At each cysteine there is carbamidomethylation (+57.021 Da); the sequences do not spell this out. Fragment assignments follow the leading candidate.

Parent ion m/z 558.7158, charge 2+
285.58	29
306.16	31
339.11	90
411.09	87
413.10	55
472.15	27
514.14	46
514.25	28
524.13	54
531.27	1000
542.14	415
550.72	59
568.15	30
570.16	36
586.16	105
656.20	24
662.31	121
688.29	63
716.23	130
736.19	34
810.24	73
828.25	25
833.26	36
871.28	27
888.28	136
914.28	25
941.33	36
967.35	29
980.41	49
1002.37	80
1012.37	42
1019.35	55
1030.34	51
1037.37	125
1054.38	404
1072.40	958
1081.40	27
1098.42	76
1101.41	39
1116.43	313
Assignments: no assignments
Possible identities: not identified
Observed mass: 1115.417 Da

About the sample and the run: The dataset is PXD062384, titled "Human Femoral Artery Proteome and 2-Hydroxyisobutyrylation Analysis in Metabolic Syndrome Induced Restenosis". Source species: Homo sapiens. The peptides come from proteins digested with trypsin. Mass spectrometer used: timsTOF Pro. Processing: isotope clusters collapsed and converted to charge 1; other peaks left as measured.